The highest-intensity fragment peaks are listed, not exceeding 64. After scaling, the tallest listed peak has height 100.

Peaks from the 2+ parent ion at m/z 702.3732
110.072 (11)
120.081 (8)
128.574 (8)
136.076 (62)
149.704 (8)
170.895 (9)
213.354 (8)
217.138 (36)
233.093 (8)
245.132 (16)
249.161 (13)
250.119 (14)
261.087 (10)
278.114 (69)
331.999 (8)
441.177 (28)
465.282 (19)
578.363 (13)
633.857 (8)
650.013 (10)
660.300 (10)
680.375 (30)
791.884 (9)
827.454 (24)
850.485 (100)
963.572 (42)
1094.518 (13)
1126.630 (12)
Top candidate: YNYIGLSQGNLR(+6)
Certainty: fairly confident
Competing matches: none found
Molecular formula: C56[13C]6H96N18O19
Calculated mass: 1402.7300 Da
Matched intensity: 63%
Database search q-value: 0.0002
Neutral mass: 1402.732 Da
Matched peaks:
110.072 (11) (?)
120.081 (8) (?)
128.574 (8) (?)
136.076 (62) (Imm-Y)
149.704 (8) (?)
170.895 (9) (?)
213.354 (8) (?)
217.138 (36) (?)
233.093 (8) (?)
245.132 (16) (?)
249.161 (13) (?)
250.119 (14) (a2)
261.087 (10) (b2-NH3)
278.114 (69) (b2)
331.999 (8) (?)
441.177 (28) (b3)
465.282 (19) (y4)
578.363 (13) (?)
633.857 (8) (?)
650.013 (10) (?)
660.300 (10) (?)
680.375 (30) (y6)
791.884 (9) (?)
827.454 (24) (?)
850.485 (100) (y8)
963.572 (42) (y9)
1094.518 (13) (?)
1126.630 (12) (y10)

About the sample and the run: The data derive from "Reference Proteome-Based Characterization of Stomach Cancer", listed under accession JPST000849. The sample material stems from Homo sapiens. Sample details: strain: SNU-1; material: cells; health: stomach cancer; fraction: fraction 7. Digestion: trypsin. Instrument and fragmentation method: Q Exactive, HCD.